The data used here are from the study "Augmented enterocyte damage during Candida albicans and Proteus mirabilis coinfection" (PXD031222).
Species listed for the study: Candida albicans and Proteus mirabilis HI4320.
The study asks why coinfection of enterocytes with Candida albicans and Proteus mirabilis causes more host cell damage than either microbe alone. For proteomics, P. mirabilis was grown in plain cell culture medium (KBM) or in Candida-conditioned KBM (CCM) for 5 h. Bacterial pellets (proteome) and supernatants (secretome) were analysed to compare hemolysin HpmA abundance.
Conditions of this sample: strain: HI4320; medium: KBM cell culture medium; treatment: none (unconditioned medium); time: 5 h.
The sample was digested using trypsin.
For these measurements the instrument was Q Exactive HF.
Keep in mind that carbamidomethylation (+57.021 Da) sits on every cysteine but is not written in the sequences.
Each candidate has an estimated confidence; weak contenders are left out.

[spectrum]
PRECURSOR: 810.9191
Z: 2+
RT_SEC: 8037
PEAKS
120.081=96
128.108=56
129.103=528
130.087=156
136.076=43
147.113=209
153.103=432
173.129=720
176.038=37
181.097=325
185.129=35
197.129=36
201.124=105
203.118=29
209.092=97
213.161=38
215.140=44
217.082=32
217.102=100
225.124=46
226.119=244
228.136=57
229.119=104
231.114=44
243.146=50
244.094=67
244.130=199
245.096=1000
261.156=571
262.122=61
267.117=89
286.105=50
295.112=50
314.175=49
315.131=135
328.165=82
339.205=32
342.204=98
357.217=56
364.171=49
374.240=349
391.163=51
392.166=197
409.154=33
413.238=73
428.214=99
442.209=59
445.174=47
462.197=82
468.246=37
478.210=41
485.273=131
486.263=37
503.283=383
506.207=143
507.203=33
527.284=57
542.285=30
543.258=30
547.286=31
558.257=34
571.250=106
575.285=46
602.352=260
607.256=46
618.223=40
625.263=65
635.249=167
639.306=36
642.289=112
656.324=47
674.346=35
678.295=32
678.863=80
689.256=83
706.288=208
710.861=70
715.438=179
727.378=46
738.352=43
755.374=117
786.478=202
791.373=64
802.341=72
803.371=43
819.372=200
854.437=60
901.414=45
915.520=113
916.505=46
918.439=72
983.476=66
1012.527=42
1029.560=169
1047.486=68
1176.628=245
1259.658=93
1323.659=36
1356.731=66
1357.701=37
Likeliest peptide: TVPM(+15.99)FNEALVELNK
Conf.: 0.99
Elemental formula: C72H117N17O23S | Calculated monoisotopic mass: 1619.8229 Da | Precursor error: +0.5 ppm | Intensity explained: 54% | Bond coverage: 12 of 13 | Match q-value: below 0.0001 | Protein match: Small ribosomal subunit protein uS2 (rpsB, B4F2D3) | Protein positions: 46-59 | Order not shown by the fragments: T1-V2
Peak assignments:
173.129  a2
261.156  y2
129.103  y1-H2O
503.283  y4
374.240  y3
602.352  y5
1176.628  y10
147.113  y1
706.288  int PM(+15.99)FNEA
786.478  y7
244.130  y2-NH3
392.166  int PM(+15.99)F
715.438  y6
1029.560  y9
635.249  int PM(+15.99)FNE
130.087  y1-NH3
506.207  int PM(+15.99)FN
315.131  int NEA
485.273  y4-H2O
915.520  y8
201.124  b2
428.214  int NEAL
342.204  int LVE
120.081  imm F
1259.658  y11-CH4SO
462.197  int FNEA
678.863  y12-CH4SO^2
413.238  int EALV
710.861  y12^2
357.217  y3-NH3
391.163  int FNE
243.146  y2-H2O
1012.527  y9-NH3
1323.659  y11
409.154  int M(+15.99)FN